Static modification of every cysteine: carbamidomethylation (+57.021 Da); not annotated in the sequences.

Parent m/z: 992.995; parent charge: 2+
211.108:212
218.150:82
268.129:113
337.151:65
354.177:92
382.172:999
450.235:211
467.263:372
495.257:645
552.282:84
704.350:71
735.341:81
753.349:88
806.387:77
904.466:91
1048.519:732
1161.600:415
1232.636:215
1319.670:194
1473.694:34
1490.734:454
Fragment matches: 382.172 = b4 | 1048.519 = y10 | 495.257 = b5 | 1490.734 = y15 | 1161.600 = y11 | 467.263 = a5 | 1232.636 = y12 | 211.108 = b2 | 1319.670 = y13 | 268.129 = b3 | 354.177 = a4 | 904.466 = y8 | 753.349 = b8 | 552.282 = b6 | 218.150 = y2 | 735.341 = b8-H2O | 806.387 = b9-H2O | 704.350 = y6 | 1473.694 = y15-NH3
Assignment: IN[Ammonia-loss]GNIGNSALGSSIEEEVAK (prob. 70%)
Observed mass: 1983.975 Da

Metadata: Organism of origin: Pseudomonas putida KT2440. Recorded for this sample: strain: PaW85 (KT2440 isogenic); material: whole cells; genotype: rluA deletion; medium: M9 glucose + casamino acids; time: mid-log phase. Protein digestion was performed with trypsin. The spectra were recorded on LTQ Orbitrap XL.